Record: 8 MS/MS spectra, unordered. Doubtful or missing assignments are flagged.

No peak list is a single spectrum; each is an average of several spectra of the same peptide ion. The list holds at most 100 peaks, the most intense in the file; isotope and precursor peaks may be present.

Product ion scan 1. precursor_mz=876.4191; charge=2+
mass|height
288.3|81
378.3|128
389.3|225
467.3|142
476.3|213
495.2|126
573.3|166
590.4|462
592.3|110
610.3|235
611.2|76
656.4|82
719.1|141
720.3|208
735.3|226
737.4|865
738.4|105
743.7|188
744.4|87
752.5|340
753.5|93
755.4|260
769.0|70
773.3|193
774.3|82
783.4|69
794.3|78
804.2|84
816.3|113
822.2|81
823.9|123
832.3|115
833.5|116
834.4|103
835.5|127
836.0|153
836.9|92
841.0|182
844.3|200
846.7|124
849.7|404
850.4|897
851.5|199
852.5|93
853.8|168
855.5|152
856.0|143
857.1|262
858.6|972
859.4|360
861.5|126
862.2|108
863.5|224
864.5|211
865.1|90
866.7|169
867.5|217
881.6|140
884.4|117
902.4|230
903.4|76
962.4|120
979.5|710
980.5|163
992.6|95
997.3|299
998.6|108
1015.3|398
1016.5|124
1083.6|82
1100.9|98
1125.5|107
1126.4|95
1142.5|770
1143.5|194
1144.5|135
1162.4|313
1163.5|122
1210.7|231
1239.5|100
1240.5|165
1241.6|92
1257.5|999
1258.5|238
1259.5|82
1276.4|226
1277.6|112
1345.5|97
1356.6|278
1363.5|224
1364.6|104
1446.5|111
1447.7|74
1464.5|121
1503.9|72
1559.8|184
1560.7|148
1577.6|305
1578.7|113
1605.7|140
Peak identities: 288.3 (y2), 389.3 (y3), 476.3 (y4), 590.4 (y5), 737.4 (y6), 850.4 (y7), 979.5 (y8), 1142.5 (y9), 1257.5 (y10), 1356.6 (y11), 1503.9 (y12), 752.5 (y12^2+), 495.2 (b4), 610.3 (b5), 773.3 (b6), 902.4 (b7), 1015.3 (b8), 1162.4 (b9), 1276.4 (b10), 1363.5 (b11), 1464.5 (b12), 1577.6 (b13), 573.3 (y5-NH3), 720.3 (y6-NH3), 962.4 (y8-NH3), 1125.5 (y9-NH3), 1239.5 (y10-H2O), 1240.5 (y10-NH3), 592.3 (b5-H2O), 755.4 (b6-H2O), 884.4 (b7-H2O), 1345.5 (b11-H2O), 1446.5 (b12-H2O), 467.3 (a4), 867.5 (precursor-H2O^2+), 611.2 (b5 iso1), 738.4 (y6 iso1), 774.3 (b6 iso1), 851.5 (y7 iso1), 903.4 (b7 iso1), 980.5 (y8 iso1), 1126.4 (y9-NH3 iso1), 1143.5 (y9 iso1), 1163.5 (b9 iso1), 1241.6 (y10-NH3 iso1), 1277.6 (b10 iso1), 1364.6 (b11 iso1), 1578.7 (b13 iso1)
Likeliest peptide: FTFVDYEIM(+15.99)NSTLR (99%)
From protein: Uncharacterized protein C18.17c (SPCC18.17c, O74867)

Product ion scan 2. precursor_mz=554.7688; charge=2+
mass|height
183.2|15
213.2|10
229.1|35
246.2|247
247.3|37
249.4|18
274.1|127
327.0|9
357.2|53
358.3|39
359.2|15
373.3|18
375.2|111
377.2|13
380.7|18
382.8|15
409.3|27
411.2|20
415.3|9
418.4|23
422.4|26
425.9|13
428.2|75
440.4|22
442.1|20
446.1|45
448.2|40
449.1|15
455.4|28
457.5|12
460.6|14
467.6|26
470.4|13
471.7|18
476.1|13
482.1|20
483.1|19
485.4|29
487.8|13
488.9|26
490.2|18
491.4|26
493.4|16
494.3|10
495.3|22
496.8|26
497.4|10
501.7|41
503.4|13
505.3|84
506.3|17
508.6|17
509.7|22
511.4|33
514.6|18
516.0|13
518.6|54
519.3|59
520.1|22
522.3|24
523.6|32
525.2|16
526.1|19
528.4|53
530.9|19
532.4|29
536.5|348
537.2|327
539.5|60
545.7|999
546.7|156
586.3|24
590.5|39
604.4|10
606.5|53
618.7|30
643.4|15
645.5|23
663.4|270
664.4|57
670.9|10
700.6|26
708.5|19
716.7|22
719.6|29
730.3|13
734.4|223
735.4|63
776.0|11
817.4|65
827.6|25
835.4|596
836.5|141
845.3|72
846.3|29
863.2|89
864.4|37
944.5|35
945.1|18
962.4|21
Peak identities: 246.2 (y2), 448.2 (y4), 505.3 (y5), 663.4 (y7), 734.4 (y8), 835.4 (y9), 274.1 (b2), 375.2 (b3), 863.2 (b9), 962.4 (b10), 817.4 (y9-H2O), 357.2 (b3-H2O), 428.2 (b4-H2O), 586.3 (b6-H2O), 845.3 (b9-H2O), 944.5 (b10-H2O), 545.7 (precursor-H2O^2+), 449.1 (y4 iso1), 506.3 (y5 iso1), 664.4 (y7 iso1), 735.4 (y8 iso1), 836.5 (y9 iso1), 846.3 (b9-H2O iso1)
Likeliest peptide: C(+57.02)LTAGTGSDVK (99%)
From protein: Uncharacterized WD repeat-containing protein C3D6.12 (SPBC3D6.12, P87177)

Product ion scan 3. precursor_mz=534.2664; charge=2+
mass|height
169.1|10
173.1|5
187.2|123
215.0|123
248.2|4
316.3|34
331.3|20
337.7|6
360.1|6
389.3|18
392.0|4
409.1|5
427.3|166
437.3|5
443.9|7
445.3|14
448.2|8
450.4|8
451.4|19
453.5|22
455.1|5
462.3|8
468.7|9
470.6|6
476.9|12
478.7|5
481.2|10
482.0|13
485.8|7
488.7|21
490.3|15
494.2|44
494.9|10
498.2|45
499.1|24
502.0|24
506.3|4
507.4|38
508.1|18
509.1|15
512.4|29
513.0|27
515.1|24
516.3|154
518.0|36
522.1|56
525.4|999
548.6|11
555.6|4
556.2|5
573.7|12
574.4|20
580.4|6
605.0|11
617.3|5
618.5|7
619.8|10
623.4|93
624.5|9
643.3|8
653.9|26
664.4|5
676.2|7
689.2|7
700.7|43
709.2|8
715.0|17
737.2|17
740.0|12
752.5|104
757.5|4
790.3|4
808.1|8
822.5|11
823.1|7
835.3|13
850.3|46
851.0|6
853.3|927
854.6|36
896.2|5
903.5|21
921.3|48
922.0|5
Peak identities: 331.3 (y3), 494.2 (y4), 623.4 (y5), 752.5 (y6), 853.3 (y7), 427.3 (y7^2+), 215.0 (b2), 850.3 (b7), 921.3 (b8), 187.2 (a2), 525.4 (precursor-H2O^2+), 624.5 (y5 iso1)
Likeliest peptide: DVTEEYIAK (99%)
From protein: Probable U3 small nucleolar RNA-associated protein 13 (utp13, Q9USN3)

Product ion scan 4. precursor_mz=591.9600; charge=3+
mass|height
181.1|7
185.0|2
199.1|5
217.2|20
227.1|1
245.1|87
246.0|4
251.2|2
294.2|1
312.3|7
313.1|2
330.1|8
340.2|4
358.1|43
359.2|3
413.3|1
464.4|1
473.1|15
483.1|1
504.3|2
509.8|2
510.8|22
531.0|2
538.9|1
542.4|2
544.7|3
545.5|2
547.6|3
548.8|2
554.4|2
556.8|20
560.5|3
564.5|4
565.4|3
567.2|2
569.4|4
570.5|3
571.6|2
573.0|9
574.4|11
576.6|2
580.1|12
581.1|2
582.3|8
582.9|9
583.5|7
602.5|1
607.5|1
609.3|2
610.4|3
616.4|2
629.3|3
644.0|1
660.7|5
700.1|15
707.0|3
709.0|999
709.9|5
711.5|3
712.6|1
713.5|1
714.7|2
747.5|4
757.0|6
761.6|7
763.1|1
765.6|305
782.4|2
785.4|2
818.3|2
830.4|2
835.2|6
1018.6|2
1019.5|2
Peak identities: 709.0 (y12^2+), 765.6 (y13^2+), 510.8 (y13^3+), 245.1 (b2), 358.1 (b3), 217.2 (a2), 359.2 (b3 iso1)
Likeliest peptide: DEIPTAEYLISETHR (60%)

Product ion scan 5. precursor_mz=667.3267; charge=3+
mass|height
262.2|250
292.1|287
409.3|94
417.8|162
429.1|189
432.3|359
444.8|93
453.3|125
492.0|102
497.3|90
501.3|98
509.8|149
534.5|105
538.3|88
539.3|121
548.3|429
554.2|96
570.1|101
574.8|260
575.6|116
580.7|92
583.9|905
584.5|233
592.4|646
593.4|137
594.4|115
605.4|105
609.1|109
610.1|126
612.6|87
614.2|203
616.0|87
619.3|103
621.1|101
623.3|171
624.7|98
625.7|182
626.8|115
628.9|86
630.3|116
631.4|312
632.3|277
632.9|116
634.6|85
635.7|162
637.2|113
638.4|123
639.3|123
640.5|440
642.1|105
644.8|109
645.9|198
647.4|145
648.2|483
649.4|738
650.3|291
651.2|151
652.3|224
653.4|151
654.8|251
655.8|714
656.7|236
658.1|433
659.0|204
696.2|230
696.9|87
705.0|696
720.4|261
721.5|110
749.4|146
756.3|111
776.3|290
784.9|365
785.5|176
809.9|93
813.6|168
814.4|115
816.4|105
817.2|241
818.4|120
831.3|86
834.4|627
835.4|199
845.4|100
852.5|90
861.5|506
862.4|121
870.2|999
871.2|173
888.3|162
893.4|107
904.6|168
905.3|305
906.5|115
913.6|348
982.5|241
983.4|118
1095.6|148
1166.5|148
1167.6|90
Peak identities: 262.2 (y2), 432.3 (y4), 592.4 (y5), 720.4 (y6), 834.4 (y7), 509.8 (y9^2+), 982.5 (b9), 492.0 (b9^2+), 1095.6 (b10), 548.3 (b10^2+), 583.9 (b11^2+), 705.0 (b13^2+), 784.9 (b14^2+), 813.6 (b15^2+), 870.2 (b16^2+), 913.6 (b17^2+), 816.4 (y7-H2O), 593.4 (y5 iso1), 721.5 (y6 iso1), 983.4 (b9 iso1)
Likeliest peptide: GVHFLDSPELANQC(+57.02)GLSR (99%)
From protein: Putative aryl-alcohol dehydrogenase C977.14c (SPAC977.14c, Q9P7U2)

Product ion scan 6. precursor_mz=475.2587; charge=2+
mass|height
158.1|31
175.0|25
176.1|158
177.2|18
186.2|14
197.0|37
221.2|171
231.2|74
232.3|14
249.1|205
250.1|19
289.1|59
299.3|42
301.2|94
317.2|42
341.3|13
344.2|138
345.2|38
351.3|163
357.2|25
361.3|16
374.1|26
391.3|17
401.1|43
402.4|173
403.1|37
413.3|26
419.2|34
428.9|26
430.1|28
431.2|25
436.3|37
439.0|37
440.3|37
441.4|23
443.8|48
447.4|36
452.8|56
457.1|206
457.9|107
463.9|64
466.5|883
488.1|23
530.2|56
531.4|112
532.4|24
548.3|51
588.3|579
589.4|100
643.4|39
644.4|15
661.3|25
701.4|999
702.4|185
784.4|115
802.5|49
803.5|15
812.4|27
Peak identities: 175.0 (y1), 289.1 (y2), 402.4 (y3), 531.4 (y4), 588.3 (y5), 701.4 (y6), 351.3 (y6^2+), 802.5 (y7), 249.1 (b2), 419.2 (b4), 548.3 (b5), 661.3 (b6), 158.1 (y1-NH3), 784.4 (y7-H2O), 231.2 (b2-H2O), 344.2 (b3-H2O), 530.2 (b5-H2O), 643.4 (b6-H2O), 221.2 (a2), 466.5 (precursor-H2O^2+), 532.4 (y4 iso1), 589.4 (y5 iso1), 644.4 (b6-H2O iso1), 702.4 (y6 iso1), 803.5 (y7 iso1)
Likeliest peptide: FTLGELNR (99%)
From protein: Midasin (mdn1, O94248)

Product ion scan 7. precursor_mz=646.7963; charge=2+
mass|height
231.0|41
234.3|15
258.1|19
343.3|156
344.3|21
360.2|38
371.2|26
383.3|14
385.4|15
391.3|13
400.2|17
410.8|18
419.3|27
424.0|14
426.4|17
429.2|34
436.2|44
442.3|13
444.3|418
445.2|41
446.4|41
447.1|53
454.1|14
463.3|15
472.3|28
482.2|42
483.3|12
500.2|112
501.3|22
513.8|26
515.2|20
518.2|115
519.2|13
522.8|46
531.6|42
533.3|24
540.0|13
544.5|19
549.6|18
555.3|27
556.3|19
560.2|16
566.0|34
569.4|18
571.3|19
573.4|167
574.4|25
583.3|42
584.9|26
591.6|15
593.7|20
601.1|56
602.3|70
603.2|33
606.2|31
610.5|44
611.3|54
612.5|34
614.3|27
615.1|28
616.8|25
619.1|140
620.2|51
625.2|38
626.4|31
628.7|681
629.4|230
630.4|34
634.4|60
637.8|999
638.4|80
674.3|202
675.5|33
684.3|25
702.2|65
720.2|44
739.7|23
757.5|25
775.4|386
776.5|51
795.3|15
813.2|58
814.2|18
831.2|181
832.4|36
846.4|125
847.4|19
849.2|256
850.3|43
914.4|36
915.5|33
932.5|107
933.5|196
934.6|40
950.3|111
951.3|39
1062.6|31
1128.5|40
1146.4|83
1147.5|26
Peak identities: 343.3 (y3), 444.3 (y4), 573.4 (y5), 674.3 (y6), 775.4 (y7), 846.4 (y8), 933.5 (y9), 231.0 (b2), 360.2 (b3), 447.1 (b4), 518.2 (b5), 619.1 (b6), 720.2 (b7), 849.2 (b8), 950.3 (b9), 1146.4 (b11), 555.3 (y5-H2O), 500.2 (b5-H2O), 601.1 (b6-H2O), 702.2 (b7-H2O), 831.2 (b8-H2O), 1128.5 (b11-H2O), 637.8 (precursor-H2O^2+), 445.2 (y4 iso1), 501.3 (b5-H2O iso1), 519.2 (b5 iso1), 574.4 (y5 iso1), 620.2 (b6 iso1), 776.5 (y7 iso1), 847.4 (y8 iso1), 850.3 (b8 iso1), 934.6 (y9 iso1), 951.3 (b9 iso1), 1147.5 (b11 iso1)
Likeliest peptide: DDESATTETPVK (99%)
From protein: Transcription regulator complex subunit bur6 (bur6, Q10315)

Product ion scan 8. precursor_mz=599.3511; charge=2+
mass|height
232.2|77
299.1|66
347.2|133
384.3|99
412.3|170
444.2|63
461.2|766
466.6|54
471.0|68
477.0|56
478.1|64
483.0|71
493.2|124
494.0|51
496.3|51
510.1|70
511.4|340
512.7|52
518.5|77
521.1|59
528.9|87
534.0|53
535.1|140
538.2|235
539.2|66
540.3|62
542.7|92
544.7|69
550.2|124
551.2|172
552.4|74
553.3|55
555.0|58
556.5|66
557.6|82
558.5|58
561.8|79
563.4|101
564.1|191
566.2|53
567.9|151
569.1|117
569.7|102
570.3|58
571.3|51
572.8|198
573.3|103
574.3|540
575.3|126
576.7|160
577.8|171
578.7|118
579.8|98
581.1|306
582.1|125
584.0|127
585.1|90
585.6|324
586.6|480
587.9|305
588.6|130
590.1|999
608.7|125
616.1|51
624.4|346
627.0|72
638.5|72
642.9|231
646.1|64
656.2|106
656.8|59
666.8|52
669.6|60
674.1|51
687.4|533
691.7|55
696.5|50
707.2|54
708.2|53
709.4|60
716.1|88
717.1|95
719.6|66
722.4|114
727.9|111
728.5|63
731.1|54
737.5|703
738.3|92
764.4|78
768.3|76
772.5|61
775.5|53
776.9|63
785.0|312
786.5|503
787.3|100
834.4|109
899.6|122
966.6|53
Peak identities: 232.2 (y2), 347.2 (y3), 461.2 (y4), 574.3 (y5), 687.4 (y6), 786.5 (y7), 899.6 (y8), 564.1 (y11^2+), 299.1 (b4), 412.3 (b5), 511.4 (b6), 624.4 (b7), 737.5 (b8), 966.6 (b10), 444.2 (y4-NH3), 719.6 (b8-H2O), 384.3 (a5), 590.1 (precursor-H2O^2+), 575.3 (y5 iso1)
Likeliest peptide: AGVAIVLLNDGR (99%)
From protein: ATP-dependent rRNA helicase spb4 (spb4, O74764)

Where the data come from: This sample is of Schizosaccharomyces pombe origin. Fragmented by CID. Expect fragment mass errors of up to 0.5 m/z.